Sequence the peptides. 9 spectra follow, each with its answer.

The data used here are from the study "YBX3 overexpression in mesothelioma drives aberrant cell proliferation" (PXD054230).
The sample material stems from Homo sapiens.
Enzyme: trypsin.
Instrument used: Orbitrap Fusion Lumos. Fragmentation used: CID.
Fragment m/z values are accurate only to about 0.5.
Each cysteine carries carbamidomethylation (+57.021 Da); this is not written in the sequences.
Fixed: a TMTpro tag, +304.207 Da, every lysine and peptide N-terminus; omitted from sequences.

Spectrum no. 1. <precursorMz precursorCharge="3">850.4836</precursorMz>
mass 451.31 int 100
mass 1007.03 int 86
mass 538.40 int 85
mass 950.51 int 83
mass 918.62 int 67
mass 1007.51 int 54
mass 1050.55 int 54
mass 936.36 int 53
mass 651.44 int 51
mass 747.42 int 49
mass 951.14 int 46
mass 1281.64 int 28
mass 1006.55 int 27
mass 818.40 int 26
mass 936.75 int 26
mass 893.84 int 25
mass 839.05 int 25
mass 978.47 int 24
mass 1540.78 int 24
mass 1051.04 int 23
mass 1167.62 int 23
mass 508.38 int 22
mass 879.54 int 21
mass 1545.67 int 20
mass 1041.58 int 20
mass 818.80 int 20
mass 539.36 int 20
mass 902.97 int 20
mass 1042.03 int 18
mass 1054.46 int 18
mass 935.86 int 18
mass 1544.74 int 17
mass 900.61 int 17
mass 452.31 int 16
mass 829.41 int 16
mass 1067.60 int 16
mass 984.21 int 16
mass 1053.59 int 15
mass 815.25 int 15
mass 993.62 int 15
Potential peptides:
1. EQGQVPLNSTALQDIISK: 0.90
Precursor mass error: -2.7 ppm | Bonds covered: 5 of 17 | Residues the ladder does not order: E1-L12, D14-I15
Annotation: 451.31 = y1, 452.31 = y1 isotope, 538.40 = y2, 539.36 = y2 isotope, 651.44 = y3, 747.42 = b4 or y11++, 829.41 = b5-NH3, 879.54 = y5, 893.84 = b14++ or y14-NH3++, 950.51 = b15++, 1007.03 = b16++, 1007.51 = y6, 1050.55 = b17++

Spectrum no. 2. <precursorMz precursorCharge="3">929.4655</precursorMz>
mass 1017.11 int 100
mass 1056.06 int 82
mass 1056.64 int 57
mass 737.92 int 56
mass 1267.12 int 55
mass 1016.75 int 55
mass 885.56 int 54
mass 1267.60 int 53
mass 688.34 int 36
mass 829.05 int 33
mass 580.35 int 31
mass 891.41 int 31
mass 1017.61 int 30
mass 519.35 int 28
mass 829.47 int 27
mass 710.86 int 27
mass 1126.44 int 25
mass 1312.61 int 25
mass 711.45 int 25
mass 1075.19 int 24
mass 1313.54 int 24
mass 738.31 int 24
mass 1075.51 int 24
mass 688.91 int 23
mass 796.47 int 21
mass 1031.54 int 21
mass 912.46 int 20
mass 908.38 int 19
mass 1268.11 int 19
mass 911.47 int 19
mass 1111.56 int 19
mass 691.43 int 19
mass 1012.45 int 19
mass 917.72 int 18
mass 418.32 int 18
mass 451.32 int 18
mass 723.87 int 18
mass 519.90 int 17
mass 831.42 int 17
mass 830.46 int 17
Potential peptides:
1. VLMAQHFDEVWNSEACNK: 0.90
Precursor mass error: -2.4 ppm | Bonds covered: 8 of 17 | Residues the ladder does not order: V1-E9, S13-E14
Annotation: 451.32 = y1, 688.34 = b9++, 691.43 = a4, 737.92 = b10++, 796.47 = y4, 829.47 = b5-H2O, 830.46 = b5-H2O isotope, 831.42 = b11++, 908.38 = y5-NH3, 1012.45 = y6, 1031.54 = b15++, 1111.56 = b16++, 1126.44 = y7, 1312.61 = y8, 1313.54 = y8 isotope

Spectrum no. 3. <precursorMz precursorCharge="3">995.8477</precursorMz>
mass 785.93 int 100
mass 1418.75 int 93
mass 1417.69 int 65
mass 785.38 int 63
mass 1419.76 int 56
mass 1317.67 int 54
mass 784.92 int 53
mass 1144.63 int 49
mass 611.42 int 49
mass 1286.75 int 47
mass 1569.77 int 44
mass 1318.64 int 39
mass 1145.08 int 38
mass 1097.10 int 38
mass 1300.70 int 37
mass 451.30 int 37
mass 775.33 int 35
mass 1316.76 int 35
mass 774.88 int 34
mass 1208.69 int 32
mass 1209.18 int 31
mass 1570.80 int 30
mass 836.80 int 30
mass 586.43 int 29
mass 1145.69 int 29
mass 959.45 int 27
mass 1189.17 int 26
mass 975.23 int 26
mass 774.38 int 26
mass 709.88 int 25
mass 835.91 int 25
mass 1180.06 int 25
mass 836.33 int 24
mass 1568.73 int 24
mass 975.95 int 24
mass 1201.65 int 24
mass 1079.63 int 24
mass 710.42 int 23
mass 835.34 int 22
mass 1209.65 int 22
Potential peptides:
1. EMYLQSLFTPGQFTNEALCK: 0.90
Precursor mass error: -2.0 ppm | Bonds covered: 5 of 19 | Residues the ladder does not order: E1-F8, P10-Q12, F13-L18
Annotation: 451.30 = y1, 611.42 = y2, 710.42 = b3-H2O, 785.38 = y11++, 835.91 = y12++, 1286.75 = y8, 1316.76 = b8, 1417.69 = b9, 1568.73 = y11

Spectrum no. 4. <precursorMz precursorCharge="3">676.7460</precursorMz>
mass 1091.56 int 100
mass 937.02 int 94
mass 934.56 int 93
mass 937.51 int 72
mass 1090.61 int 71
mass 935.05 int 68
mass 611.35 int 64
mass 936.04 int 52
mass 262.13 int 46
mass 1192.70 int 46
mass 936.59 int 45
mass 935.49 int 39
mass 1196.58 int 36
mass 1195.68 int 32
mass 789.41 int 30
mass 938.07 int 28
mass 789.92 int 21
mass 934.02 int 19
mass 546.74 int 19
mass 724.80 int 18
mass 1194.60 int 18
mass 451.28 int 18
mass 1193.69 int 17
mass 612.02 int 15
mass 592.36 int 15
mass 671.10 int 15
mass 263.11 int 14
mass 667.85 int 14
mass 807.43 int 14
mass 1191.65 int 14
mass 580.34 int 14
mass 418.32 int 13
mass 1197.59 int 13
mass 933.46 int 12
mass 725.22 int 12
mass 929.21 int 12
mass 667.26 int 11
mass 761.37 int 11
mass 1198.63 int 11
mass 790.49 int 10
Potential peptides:
1. QNKLEQVEK: 0.95
Precursor mass error: -1.7 ppm | Bonds covered: 4 of 8 | Residues the ladder does not order: Q1-L4, Q6-V7
Annotation: 451.28 = y1, 546.74 = b4++, 580.34 = y2, 611.35 = b5++, 671.10 = p-H2O+++, 724.80 = b7++, 807.43 = y4, 936.59 = y5

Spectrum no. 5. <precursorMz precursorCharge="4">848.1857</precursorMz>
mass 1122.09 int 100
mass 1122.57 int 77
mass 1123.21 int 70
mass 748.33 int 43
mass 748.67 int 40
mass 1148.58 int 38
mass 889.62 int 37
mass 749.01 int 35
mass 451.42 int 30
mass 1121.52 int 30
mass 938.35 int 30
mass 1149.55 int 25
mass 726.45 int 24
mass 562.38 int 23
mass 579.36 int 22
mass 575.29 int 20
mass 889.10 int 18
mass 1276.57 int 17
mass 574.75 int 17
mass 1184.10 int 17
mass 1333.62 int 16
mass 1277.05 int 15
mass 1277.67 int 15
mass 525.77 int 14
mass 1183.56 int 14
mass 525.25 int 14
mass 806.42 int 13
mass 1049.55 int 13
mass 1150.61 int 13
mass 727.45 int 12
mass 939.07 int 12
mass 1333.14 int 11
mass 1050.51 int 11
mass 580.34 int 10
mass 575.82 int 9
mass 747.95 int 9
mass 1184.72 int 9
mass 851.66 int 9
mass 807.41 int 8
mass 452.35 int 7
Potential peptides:
1. EQPFGEGVPLDGDDPEHIQWIFQK: 0.90
Precursor mass error: -2.6 ppm | Bonds covered: 8 of 23 | Residues the ladder does not order: E1-F4, G5-G7, P9-Q19
Annotation: 451.42 = y1, 452.35 = y1 isotope, 525.25 = b7++, 562.38 = b2 or y2-NH3, 579.36 = y2, 580.34 = y2 isotope, 726.45 = y3, 727.45 = y3 isotope, 748.33 = y16+++, 806.42 = b4, 807.41 = b4 isotope, 1049.55 = b7, 1050.51 = b7 isotope, 1121.52 = y16++, 1148.58 = b8, 1149.55 = b8 isotope, 1183.56 = b19++, 1276.57 = b20++, 1333.14 = b21++

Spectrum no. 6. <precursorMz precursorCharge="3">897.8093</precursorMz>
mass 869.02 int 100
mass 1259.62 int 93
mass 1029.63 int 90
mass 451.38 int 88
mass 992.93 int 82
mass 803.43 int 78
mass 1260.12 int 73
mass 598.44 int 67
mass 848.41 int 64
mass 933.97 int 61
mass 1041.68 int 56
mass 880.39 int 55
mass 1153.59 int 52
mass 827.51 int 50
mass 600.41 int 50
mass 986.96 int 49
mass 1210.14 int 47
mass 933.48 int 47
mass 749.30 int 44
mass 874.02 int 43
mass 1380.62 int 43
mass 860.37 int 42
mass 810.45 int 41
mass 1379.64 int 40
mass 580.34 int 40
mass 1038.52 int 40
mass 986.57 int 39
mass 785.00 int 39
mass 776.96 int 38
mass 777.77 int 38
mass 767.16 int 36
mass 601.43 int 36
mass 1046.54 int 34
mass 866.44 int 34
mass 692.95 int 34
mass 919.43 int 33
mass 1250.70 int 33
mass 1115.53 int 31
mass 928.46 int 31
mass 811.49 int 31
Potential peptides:
1. TINQESCIEPLAESITDVLVR: 0.90
Precursor mass error: -2.3 ppm | Bonds covered: 4 of 20 | Residues the ladder does not order: T1-C7, P10-V20
Annotation: 777.77 = y14++, 1250.70 = b8, 1259.62 = b20++, 1379.64 = b9, 1380.62 = b9 isotope

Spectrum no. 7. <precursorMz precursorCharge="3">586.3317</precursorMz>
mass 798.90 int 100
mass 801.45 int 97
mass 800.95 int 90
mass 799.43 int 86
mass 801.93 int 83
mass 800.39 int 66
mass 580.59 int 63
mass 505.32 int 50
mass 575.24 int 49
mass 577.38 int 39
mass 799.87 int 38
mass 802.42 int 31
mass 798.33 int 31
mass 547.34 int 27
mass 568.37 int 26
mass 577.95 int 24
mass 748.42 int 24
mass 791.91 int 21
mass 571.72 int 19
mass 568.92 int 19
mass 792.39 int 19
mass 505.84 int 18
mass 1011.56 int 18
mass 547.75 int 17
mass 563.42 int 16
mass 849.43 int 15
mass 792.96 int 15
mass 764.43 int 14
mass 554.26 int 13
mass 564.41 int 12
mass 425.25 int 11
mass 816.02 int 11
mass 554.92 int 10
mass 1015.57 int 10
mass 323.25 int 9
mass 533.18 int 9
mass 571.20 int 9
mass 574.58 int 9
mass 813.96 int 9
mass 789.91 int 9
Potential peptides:
1. NASKPSSSTNR: 0.95
Precursor mass error: +0.5 ppm | Bonds covered: 4 of 10 | Residues the ladder does not order: N1-S3, S6-N10
Annotation: 505.32 = b4++, 554.26 = b5++, 577.38 = b3, 580.59 = p-H2O+++, 748.42 = y7, 791.91 = b10++

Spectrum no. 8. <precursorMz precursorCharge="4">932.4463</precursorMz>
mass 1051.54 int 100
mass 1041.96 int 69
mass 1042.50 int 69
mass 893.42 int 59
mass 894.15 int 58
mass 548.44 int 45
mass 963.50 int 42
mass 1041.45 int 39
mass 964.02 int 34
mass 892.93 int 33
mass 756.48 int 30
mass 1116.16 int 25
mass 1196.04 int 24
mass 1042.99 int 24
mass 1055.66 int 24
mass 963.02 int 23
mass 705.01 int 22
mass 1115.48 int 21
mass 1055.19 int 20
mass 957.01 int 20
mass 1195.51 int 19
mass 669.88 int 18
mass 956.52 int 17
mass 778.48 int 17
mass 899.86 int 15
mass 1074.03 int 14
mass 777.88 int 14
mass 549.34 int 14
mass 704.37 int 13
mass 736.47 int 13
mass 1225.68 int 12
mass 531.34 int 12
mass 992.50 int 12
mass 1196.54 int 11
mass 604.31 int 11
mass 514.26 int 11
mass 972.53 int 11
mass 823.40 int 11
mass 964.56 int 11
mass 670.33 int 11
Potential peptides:
1. ILYLDSSEICFPTVPGCPGAWDVDSENPQR: 0.90
Precursor mass error: -2.8 ppm | Bonds covered: 7 of 29 | Residues the ladder does not order: I1-L2, Y3-E8, P12-V14, P15-E26, N27-R30
Annotation: 514.26 = y4, 531.34 = b2, 892.93 = y16++, 1041.96 = y19++, 1115.48 = y20++, 1195.51 = y21++, 1225.68 = b8

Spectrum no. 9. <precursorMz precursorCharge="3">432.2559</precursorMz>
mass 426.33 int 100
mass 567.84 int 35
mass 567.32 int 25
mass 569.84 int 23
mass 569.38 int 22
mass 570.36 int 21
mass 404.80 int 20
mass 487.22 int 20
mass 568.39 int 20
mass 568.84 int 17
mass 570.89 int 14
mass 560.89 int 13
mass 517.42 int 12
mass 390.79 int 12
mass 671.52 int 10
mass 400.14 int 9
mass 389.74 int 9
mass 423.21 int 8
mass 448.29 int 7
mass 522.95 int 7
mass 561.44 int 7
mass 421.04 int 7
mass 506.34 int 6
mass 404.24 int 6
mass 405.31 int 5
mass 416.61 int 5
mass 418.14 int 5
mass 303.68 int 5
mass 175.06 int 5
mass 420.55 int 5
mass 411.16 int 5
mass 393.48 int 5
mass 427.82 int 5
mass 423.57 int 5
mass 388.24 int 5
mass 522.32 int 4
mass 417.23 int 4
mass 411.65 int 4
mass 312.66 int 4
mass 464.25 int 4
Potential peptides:
1. VLPGHSAGPR: 0.99
Precursor mass error: -1.5 ppm | Bonds covered: 6 of 9 | Residues the ladder does not order: P3-G4, A7-P9
Annotation: 175.06 = y1, 312.66 = y6++, 389.74 = y8++, 400.14 = y4, 404.24 = b1, 404.80 = b5++, 426.33 = p-H2O+++, 448.29 = b6++, 487.22 = y5, 517.42 = b2, 560.89 = b9++, 671.52 = b4